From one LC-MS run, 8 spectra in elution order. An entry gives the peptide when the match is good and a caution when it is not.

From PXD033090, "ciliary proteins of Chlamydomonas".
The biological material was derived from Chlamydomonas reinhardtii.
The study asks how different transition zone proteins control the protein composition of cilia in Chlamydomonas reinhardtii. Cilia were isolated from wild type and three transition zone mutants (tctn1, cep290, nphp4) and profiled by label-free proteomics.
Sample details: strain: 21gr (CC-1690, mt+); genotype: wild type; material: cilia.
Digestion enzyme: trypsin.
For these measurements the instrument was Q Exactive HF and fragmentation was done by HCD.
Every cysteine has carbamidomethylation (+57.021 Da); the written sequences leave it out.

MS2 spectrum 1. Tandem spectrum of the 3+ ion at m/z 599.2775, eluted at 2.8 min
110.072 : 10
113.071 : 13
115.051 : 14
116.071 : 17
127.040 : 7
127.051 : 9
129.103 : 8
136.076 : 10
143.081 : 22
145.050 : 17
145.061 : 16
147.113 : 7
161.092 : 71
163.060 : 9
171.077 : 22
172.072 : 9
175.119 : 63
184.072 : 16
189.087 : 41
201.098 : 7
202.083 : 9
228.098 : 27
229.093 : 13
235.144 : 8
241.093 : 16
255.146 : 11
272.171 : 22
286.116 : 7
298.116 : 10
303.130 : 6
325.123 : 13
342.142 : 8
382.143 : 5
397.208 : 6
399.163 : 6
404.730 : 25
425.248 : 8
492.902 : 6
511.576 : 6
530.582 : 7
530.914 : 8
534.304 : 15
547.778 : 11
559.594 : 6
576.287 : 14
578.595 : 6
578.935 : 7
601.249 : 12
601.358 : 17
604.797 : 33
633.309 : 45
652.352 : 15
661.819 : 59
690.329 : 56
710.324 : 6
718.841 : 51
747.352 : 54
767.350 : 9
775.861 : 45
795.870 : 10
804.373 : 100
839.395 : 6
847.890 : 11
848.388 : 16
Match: TSGGGGGGGGGGGGDRPVSGHR
Posterior probability: 99%
Error: +0.0 ppm
Order not fixed by the main ion series: G12-D15, P17-H21
Peaks accounted for:
110.072 : 10 = Imm-H
113.071 : 13 = ?
115.051 : 14 = internal GG
116.071 : 17 = ?
127.040 : 7 = ?
127.051 : 9 = internal SG-H2O
129.103 : 8 = ?
136.076 : 10 = ?
143.081 : 22 = ?
145.050 : 17 = ?
145.061 : 16 = internal SG
147.113 : 7 = ?
161.092 : 71 = a2
163.060 : 9 = ?
171.077 : 22 = b2-H2O
172.072 : 9 = internal GGG
175.119 : 63 = y1
184.072 : 16 = internal SGG-H2O
189.087 : 41 = b2
201.098 : 7 = ?
202.083 : 9 = internal SGG
228.098 : 27 = b3-H2O
229.093 : 13 = internal GGGG
235.144 : 8 = ?
241.093 : 16 = ?
255.146 : 11 = ?
272.171 : 22 = ?
286.116 : 7 = ?
298.116 : 10 = ?
303.130 : 6 = b4
325.123 : 13 = ?
342.142 : 8 = b5-H2O
382.143 : 5 = ?
397.208 : 6 = ?
399.163 : 6 = b6-H2O
404.730 : 25 = y7 2+
425.248 : 8 = ?
492.902 : 6 = ?
511.576 : 6 = ?
530.582 : 7 = ?
530.914 : 8 = ?
534.304 : 15 = ?
547.778 : 11 = y11 2+
559.594 : 6 = ?
576.287 : 14 = y12 2+
578.595 : 6 = ?
578.935 : 7 = ?
601.249 : 12 = ?
601.358 : 17 = ?
604.797 : 33 = y13 2+
633.309 : 45 = y14 2+
652.352 : 15 = y6
661.819 : 59 = y15 2+
690.329 : 56 = y16 2+
710.324 : 6 = y17-NH3 2+
718.841 : 51 = y17 2+
747.352 : 54 = y18 2+
767.350 : 9 = y19-NH3 2+
775.861 : 45 = y19 2+
795.870 : 10 = ?
804.373 : 100 = y20 2+
839.395 : 6 = ?
847.890 : 11 = y21 2+
848.388 : 16 = y21 2+ 13C

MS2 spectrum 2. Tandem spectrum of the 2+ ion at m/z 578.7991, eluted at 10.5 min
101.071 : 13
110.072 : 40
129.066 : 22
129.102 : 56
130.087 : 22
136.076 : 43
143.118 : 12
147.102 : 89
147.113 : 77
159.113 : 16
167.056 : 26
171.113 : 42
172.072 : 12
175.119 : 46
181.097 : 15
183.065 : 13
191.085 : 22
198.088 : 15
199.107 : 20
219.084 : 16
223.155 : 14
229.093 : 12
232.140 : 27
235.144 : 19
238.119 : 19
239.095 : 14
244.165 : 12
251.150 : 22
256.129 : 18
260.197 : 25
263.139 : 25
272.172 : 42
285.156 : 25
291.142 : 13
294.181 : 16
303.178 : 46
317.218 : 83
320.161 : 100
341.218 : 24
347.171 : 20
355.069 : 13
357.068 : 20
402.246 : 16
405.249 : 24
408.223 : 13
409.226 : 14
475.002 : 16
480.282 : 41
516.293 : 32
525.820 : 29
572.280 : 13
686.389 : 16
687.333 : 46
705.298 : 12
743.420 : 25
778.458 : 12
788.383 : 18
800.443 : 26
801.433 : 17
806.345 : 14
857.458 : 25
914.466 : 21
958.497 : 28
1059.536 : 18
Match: AGGGGGGGGLNVAGR
Posterior probability: 90%
Error: +7.9 ppm
Order not fixed by the main ion series: A1-G2, G9-L10
Peaks accounted for:
101.071 : 13 = a2
110.072 : 40 = ?
129.066 : 22 = b2
129.102 : 56 = ?
130.087 : 22 = ?
136.076 : 43 = ?
143.118 : 12 = ?
147.102 : 89 = ?
147.113 : 77 = ?
159.113 : 16 = ?
167.056 : 26 = ?
171.113 : 42 = ?
172.072 : 12 = ?
175.119 : 46 = y1
181.097 : 15 = ?
183.065 : 13 = ?
191.085 : 22 = ?
198.088 : 15 = ?
199.107 : 20 = ?
219.084 : 16 = ?
223.155 : 14 = ?
229.093 : 12 = ?
232.140 : 27 = y2
235.144 : 19 = ?
238.119 : 19 = ?
239.095 : 14 = ?
244.165 : 12 = ?
251.150 : 22 = ?
256.129 : 18 = ?
260.197 : 25 = ?
263.139 : 25 = ?
272.172 : 42 = ?
285.156 : 25 = ?
291.142 : 13 = ?
294.181 : 16 = ?
303.178 : 46 = y3
317.218 : 83 = ?
320.161 : 100 = ?
341.218 : 24 = ?
347.171 : 20 = ?
355.069 : 13 = ?
357.068 : 20 = ?
402.246 : 16 = y4
405.249 : 24 = ?
408.223 : 13 = ?
409.226 : 14 = ?
475.002 : 16 = ?
480.282 : 41 = ?
516.293 : 32 = y5
525.820 : 29 = ?
572.280 : 13 = ?
686.389 : 16 = y7
687.333 : 46 = ?
705.298 : 12 = ?
743.420 : 25 = y8
778.458 : 12 = ?
788.383 : 18 = ?
800.443 : 26 = y9
801.433 : 17 = ?
806.345 : 14 = ?
857.458 : 25 = y10
914.466 : 21 = y11
958.497 : 28 = ?
1059.536 : 18 = ?

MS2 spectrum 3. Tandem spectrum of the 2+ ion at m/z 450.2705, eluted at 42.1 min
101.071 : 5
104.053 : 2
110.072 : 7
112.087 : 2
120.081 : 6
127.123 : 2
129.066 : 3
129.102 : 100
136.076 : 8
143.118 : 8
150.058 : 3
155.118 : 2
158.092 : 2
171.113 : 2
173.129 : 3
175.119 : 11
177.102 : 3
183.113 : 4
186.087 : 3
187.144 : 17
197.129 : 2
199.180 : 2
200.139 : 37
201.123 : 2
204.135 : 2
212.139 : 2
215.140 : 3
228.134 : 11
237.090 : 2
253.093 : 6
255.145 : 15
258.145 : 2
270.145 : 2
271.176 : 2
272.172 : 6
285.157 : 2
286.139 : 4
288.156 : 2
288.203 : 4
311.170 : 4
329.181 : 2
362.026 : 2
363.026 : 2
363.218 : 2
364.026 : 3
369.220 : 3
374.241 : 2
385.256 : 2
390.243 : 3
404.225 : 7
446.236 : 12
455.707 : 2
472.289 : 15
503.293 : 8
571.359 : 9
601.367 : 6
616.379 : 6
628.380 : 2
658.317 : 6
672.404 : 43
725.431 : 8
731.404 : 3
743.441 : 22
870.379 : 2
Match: QVALAELR
Posterior probability: 45%
Peaks accounted for:
101.071 : 5 = a1
104.053 : 2 = ?
110.072 : 7 = ?
112.087 : 2 = Imm-R-NH3
120.081 : 6 = ?
127.123 : 2 = ?
129.066 : 3 = ?
129.102 : 100 = ?
136.076 : 8 = ?
143.118 : 8 = ?
150.058 : 3 = ?
155.118 : 2 = ?
158.092 : 2 = y1-NH3
171.113 : 2 = ?
173.129 : 3 = ?
175.119 : 11 = y1
177.102 : 3 = ?
183.113 : 4 = ?
186.087 : 3 = ?
187.144 : 17 = ?
197.129 : 2 = ?
199.180 : 2 = ?
200.139 : 37 = a2
201.123 : 2 = ?
204.135 : 2 = ?
212.139 : 2 = ?
215.140 : 3 = ?
228.134 : 11 = b2
237.090 : 2 = ?
253.093 : 6 = ?
255.145 : 15 = ?
258.145 : 2 = ?
270.145 : 2 = ?
271.176 : 2 = a3
272.172 : 6 = ?
285.157 : 2 = ?
286.139 : 4 = ?
288.156 : 2 = ?
288.203 : 4 = y2
311.170 : 4 = ?
329.181 : 2 = ?
362.026 : 2 = ?
363.026 : 2 = ?
363.218 : 2 = ?
364.026 : 3 = ?
369.220 : 3 = ?
374.241 : 2 = ?
385.256 : 2 = ?
390.243 : 3 = ?
404.225 : 7 = ?
446.236 : 12 = ?
455.707 : 2 = ?
472.289 : 15 = ?
503.293 : 8 = ?
571.359 : 9 = ?
601.367 : 6 = y5
616.379 : 6 = ?
628.380 : 2 = ?
658.317 : 6 = ?
672.404 : 43 = y6
725.431 : 8 = ?
731.404 : 3 = ?
743.441 : 22 = ?
870.379 : 2 = ?

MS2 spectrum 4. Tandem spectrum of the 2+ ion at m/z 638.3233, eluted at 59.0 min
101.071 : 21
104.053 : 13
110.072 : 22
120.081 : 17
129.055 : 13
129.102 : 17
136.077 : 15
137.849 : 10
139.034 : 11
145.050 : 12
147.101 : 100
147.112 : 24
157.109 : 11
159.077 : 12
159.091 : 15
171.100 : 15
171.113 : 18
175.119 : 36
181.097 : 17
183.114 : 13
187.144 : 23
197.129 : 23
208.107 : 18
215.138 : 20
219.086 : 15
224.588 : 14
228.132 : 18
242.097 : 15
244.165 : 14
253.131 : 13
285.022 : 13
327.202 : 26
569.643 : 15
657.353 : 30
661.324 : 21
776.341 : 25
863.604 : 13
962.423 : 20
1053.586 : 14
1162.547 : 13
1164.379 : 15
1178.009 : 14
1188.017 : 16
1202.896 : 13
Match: LTVWDTAGQER
Posterior probability: 90%
Error: +5.1 ppm
Order not fixed by the main ion series: T6-E10
Peaks accounted for:
101.071 : 21 = Imm-Q
104.053 : 13 = ?
110.072 : 22 = ?
120.081 : 17 = ?
129.055 : 13 = ?
129.102 : 17 = ?
136.077 : 15 = ?
137.849 : 10 = ?
139.034 : 11 = ?
145.050 : 12 = ?
147.101 : 100 = ?
147.112 : 24 = ?
157.109 : 11 = y1-H2O
159.077 : 12 = ?
159.091 : 15 = Imm-W
171.100 : 15 = ?
171.113 : 18 = ?
175.119 : 36 = y1
181.097 : 17 = ?
183.114 : 13 = ?
187.144 : 23 = a2
197.129 : 23 = b2-H2O
208.107 : 18 = ?
215.138 : 20 = b2
219.086 : 15 = ?
224.588 : 14 = ?
228.132 : 18 = ?
242.097 : 15 = ?
244.165 : 14 = ?
253.131 : 13 = ?
285.022 : 13 = ?
327.202 : 26 = ?
569.643 : 15 = ?
657.353 : 30 = ?
661.324 : 21 = y6
776.341 : 25 = y7
863.604 : 13 = ?
962.423 : 20 = y8
1053.586 : 14 = ?
1162.547 : 13 = y10
1164.379 : 15 = ?
1178.009 : 14 = ?
1188.017 : 16 = ?
1202.896 : 13 = ?

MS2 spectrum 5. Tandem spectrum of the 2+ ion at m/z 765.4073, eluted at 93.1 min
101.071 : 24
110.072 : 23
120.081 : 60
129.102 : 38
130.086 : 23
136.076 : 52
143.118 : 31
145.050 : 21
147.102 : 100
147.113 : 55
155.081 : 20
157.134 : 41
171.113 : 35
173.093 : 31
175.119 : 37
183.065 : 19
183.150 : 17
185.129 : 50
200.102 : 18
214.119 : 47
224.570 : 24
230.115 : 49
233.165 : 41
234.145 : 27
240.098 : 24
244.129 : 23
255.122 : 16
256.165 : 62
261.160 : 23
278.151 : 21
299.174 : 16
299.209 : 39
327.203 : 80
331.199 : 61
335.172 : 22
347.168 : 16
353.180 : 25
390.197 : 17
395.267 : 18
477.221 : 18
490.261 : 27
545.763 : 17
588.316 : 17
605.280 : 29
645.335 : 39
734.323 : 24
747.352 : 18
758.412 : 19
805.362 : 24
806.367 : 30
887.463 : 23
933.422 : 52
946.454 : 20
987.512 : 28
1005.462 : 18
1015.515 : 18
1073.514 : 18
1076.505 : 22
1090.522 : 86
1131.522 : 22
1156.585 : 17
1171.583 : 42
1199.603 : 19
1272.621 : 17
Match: IAAALPGMESVTQNK
Posterior probability: 85%
Error: +5.3 ppm
Order not fixed by the main ion series: I1-A2, P6-V11, T12-Q13
Peaks accounted for:
101.071 : 24 = Imm-Q
110.072 : 23 = ?
120.081 : 60 = ?
129.102 : 38 = y1-H2O
130.086 : 23 = y1-NH3
136.076 : 52 = ?
143.118 : 31 = ?
145.050 : 21 = ?
147.102 : 100 = ?
147.113 : 55 = y1
155.081 : 20 = ?
157.134 : 41 = a2
171.113 : 35 = ?
173.093 : 31 = ?
175.119 : 37 = ?
183.065 : 19 = ?
183.150 : 17 = ?
185.129 : 50 = b2
200.102 : 18 = ?
214.119 : 47 = internal AAA
224.570 : 24 = ?
230.115 : 49 = ?
233.165 : 41 = ?
234.145 : 27 = ?
240.098 : 24 = ?
244.129 : 23 = y2-NH3
255.122 : 16 = ?
256.165 : 62 = b3
261.160 : 23 = y2
278.151 : 21 = ?
299.174 : 16 = ?
299.209 : 39 = a4
327.203 : 80 = b4
331.199 : 61 = ?
335.172 : 22 = ?
347.168 : 16 = ?
353.180 : 25 = ?
390.197 : 17 = ?
395.267 : 18 = ?
477.221 : 18 = ?
490.261 : 27 = y4
545.763 : 17 = y10 2+
588.316 : 17 = ?
605.280 : 29 = ?
645.335 : 39 = ?
734.323 : 24 = ?
747.352 : 18 = ?
758.412 : 19 = ?
805.362 : 24 = ?
806.367 : 30 = ?
887.463 : 23 = ?
933.422 : 52 = ?
946.454 : 20 = ?
987.512 : 28 = ?
1005.462 : 18 = ?
1015.515 : 18 = ?
1073.514 : 18 = ?
1076.505 : 22 = ?
1090.522 : 86 = y10
1131.522 : 22 = ?
1156.585 : 17 = ?
1171.583 : 42 = ?
1199.603 : 19 = ?
1272.621 : 17 = ?

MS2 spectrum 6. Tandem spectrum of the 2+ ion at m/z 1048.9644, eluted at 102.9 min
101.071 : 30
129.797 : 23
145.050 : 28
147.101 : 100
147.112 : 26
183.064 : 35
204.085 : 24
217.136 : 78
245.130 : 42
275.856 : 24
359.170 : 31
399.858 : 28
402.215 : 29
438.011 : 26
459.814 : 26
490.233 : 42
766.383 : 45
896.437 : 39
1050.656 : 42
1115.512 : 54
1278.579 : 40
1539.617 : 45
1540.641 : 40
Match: MLNAQCTYGYEYLGNSGR
Posterior probability: 90%
Error: +2.4 ppm
Order not fixed by the main ion series: M1-L2, A4-T7, G9-E11, Y12-L13, G14-R18
Peaks accounted for:
101.071 : 30 = Imm-Q
129.797 : 23 = ?
145.050 : 28 = ?
147.101 : 100 = ?
147.112 : 26 = ?
183.064 : 35 = ?
204.085 : 24 = ?
217.136 : 78 = a2
245.130 : 42 = b2
275.856 : 24 = ?
359.170 : 31 = b3
399.858 : 28 = ?
402.215 : 29 = ?
438.011 : 26 = ?
459.814 : 26 = ?
490.233 : 42 = y5
766.383 : 45 = y7
896.437 : 39 = ?
1050.656 : 42 = ?
1115.512 : 54 = y10
1278.579 : 40 = y11
1539.617 : 45 = ?
1540.641 : 40 = ?

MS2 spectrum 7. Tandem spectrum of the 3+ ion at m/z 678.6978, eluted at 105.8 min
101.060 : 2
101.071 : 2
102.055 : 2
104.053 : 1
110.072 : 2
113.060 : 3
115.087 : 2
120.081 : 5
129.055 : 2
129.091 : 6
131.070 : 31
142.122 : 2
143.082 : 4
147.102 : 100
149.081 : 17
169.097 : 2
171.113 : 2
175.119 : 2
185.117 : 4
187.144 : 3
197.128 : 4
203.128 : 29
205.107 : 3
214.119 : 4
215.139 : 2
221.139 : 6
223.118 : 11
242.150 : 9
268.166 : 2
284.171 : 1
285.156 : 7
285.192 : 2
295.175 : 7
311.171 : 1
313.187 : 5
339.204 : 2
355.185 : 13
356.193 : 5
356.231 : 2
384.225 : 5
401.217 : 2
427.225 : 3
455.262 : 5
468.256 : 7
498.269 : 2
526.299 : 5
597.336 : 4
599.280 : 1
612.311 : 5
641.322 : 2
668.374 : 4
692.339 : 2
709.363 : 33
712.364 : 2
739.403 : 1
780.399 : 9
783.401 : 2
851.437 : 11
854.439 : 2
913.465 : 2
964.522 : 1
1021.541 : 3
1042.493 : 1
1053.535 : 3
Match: AAAAAAAASALSDYSGRLQLR
Posterior probability: 80%
Peaks accounted for:
101.060 : 2 = ?
101.071 : 2 = Imm-Q
102.055 : 2 = ?
104.053 : 1 = ?
110.072 : 2 = ?
113.060 : 3 = ?
115.087 : 2 = a2
120.081 : 5 = ?
129.055 : 2 = ?
129.091 : 6 = ?
131.070 : 31 = ?
142.122 : 2 = ?
143.082 : 4 = b2
147.102 : 100 = ?
149.081 : 17 = ?
169.097 : 2 = ?
171.113 : 2 = ?
175.119 : 2 = y1
185.117 : 4 = ?
187.144 : 3 = ?
197.128 : 4 = ?
203.128 : 29 = ?
205.107 : 3 = ?
214.119 : 4 = b3
215.139 : 2 = ?
221.139 : 6 = ?
223.118 : 11 = ?
242.150 : 9 = ?
268.166 : 2 = ?
284.171 : 1 = ?
285.156 : 7 = b4
285.192 : 2 = ?
295.175 : 7 = ?
311.171 : 1 = ?
313.187 : 5 = ?
339.204 : 2 = ?
355.185 : 13 = ?
356.193 : 5 = b5
356.231 : 2 = ?
384.225 : 5 = ?
401.217 : 2 = ?
427.225 : 3 = ?
455.262 : 5 = ?
468.256 : 7 = ?
498.269 : 2 = b7
526.299 : 5 = ?
597.336 : 4 = ?
599.280 : 1 = ?
612.311 : 5 = ?
641.322 : 2 = ?
668.374 : 4 = ?
692.339 : 2 = ?
709.363 : 33 = b10-H2O
712.364 : 2 = ?
739.403 : 1 = ?
780.399 : 9 = ?
783.401 : 2 = ?
851.437 : 11 = ?
854.439 : 2 = ?
913.465 : 2 = ?
964.522 : 1 = ?
1021.541 : 3 = ?
1042.493 : 1 = ?
1053.535 : 3 = ?

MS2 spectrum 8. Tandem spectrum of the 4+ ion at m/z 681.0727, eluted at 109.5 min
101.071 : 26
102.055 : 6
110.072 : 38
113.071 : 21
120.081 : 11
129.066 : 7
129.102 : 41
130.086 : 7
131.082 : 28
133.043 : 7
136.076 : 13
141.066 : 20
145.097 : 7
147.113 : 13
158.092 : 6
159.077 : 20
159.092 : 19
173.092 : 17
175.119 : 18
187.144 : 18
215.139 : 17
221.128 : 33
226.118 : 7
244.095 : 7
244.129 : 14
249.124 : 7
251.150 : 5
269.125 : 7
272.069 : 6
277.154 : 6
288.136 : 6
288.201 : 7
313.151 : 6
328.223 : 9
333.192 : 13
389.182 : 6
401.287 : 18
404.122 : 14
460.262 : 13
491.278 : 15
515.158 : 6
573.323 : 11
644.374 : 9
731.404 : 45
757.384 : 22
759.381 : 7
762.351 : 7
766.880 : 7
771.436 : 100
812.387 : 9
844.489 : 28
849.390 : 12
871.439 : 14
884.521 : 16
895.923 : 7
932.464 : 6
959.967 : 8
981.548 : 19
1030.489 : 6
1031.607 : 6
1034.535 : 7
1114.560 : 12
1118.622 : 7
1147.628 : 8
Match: GTQCDQIKEEYECVHLSAGDLLR
Posterior probability: 99%
Error: +3.0 ppm
Order not fixed by the main ion series: G1-T2, C4-I7, Y11-V14, A18-D20
Peaks accounted for:
101.071 : 26 = Imm-Q
102.055 : 6 = Imm-E
110.072 : 38 = Imm-H
113.071 : 21 = ?
120.081 : 11 = ?
129.066 : 7 = ?
129.102 : 41 = ?
130.086 : 7 = ?
131.082 : 28 = a2
133.043 : 7 = Imm-C(cam)
136.076 : 13 = Imm-Y
141.066 : 20 = b2-H2O
145.097 : 7 = ?
147.113 : 13 = ?
158.092 : 6 = y1-NH3
159.077 : 20 = b2
159.092 : 19 = ?
173.092 : 17 = ?
175.119 : 18 = y1
187.144 : 18 = ?
215.139 : 17 = ?
221.128 : 33 = ?
226.118 : 7 = ?
244.095 : 7 = internal AGD
244.129 : 14 = ?
249.124 : 7 = ?
251.150 : 5 = ?
269.125 : 7 = b3-H2O
272.069 : 6 = ?
277.154 : 6 = ?
288.136 : 6 = ?
288.201 : 7 = y2
313.151 : 6 = ?
328.223 : 9 = ?
333.192 : 13 = ?
389.182 : 6 = ?
401.287 : 18 = y3
404.122 : 14 = internal QCD
460.262 : 13 = ?
491.278 : 15 = y9 2+
515.158 : 6 = ?
573.323 : 11 = ?
644.374 : 9 = y6
731.404 : 45 = y7
757.384 : 22 = ?
759.381 : 7 = ?
762.351 : 7 = ?
766.880 : 7 = y13 2+
771.436 : 100 = ?
812.387 : 9 = y20 3+
844.489 : 28 = y8
849.390 : 12 = ?
871.439 : 14 = ?
884.521 : 16 = ?
895.923 : 7 = y15 2+
932.464 : 6 = ?
959.967 : 8 = y16 2+
981.548 : 19 = y9
1030.489 : 6 = ?
1031.607 : 6 = ?
1034.535 : 7 = ?
1114.560 : 12 = ?
1118.622 : 7 = ?
1147.628 : 8 = ?